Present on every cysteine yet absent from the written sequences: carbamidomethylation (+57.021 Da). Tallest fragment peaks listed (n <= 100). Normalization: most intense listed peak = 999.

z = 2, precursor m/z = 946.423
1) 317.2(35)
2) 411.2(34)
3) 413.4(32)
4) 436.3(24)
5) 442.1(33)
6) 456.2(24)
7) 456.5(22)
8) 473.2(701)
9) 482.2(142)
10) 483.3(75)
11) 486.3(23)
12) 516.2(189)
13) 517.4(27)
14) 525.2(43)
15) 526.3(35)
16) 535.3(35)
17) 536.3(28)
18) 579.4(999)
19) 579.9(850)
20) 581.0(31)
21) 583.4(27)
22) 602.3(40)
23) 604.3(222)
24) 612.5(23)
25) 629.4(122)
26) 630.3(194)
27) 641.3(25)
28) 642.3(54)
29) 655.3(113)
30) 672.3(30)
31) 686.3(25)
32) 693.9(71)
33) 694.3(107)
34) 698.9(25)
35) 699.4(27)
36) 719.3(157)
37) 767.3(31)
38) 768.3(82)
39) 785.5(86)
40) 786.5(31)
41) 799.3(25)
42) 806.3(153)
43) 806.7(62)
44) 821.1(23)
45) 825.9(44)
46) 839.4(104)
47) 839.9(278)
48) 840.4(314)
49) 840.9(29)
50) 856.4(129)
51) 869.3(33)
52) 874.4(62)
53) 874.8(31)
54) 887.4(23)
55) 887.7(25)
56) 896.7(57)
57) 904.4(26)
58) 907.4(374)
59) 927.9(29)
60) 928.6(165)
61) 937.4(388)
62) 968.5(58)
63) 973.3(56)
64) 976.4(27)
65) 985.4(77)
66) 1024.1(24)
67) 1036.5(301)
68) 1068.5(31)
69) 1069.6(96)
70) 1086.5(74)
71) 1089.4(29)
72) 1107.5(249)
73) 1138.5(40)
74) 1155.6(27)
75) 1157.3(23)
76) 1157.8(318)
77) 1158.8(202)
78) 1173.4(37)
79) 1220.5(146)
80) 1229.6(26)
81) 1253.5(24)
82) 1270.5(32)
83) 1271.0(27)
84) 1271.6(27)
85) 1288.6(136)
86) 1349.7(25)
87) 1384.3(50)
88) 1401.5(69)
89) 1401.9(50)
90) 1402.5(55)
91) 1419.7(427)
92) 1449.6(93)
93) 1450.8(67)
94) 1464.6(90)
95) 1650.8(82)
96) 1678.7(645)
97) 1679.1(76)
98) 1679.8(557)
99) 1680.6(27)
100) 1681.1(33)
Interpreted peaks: 473.2 (y4), 604.3 (y5 +M), 719.3 (y6 +D), 806.3 (y7 +S), 907.4 (y8 +T), 1036.5 (y9 +E), 1107.5 (y10 +A), 1220.5 (y11 +L), 1349.7 (y12 +E), 1464.6 (y13 +D), 1650.8 (y14 +W), 825.9 (y14^2+), 672.3 (b5), 785.5 (b6 +L), 856.4 (b7 +A), 985.4 (b8 +E), 1086.5 (b9 +T), 1288.6 (b11 +SD), 1419.7 (b12 +M), 456.2 (y4-NH3), 1089.4 (y10-H2O), 411.2 (b3-NH3), 525.2 (b4-H2O), 655.3 (b5-NH3), 768.3 (b6-NH3), 839.4 (b7-NH3), 968.5 (b8-NH3), 1068.5 (b9-H2O), 1069.6 (b9-NH3), 1155.6 (b10-H2O), 1270.5 (b11-H2O), 937.4 (precursor-H2O^2+), 786.5 (b6 M+1)
Top hit: QLWDELAETSDMPSNR
Match confidence: confident
Formula: C79H122N22O30S; Share of listed intensity explained: 39%; Bonds covered: 11 of 15; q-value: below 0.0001; Observed mass: 1890.831 Da; Stretches of unproven order: Q1-L2, P13-R16

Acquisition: Species of origin: Prymnesium parvum. Sample conditions: strain: 12B1; material: lyophilized cell pellet; extract: tryptic peptides (urea/SDS lysate). The enzyme used for digestion was trypsin. Tandem mass spectra were obtained on Orbitrap Fusion by means of CID fragmentation. Fragments were measured at unit resolution, so match them within 0.5 m/z.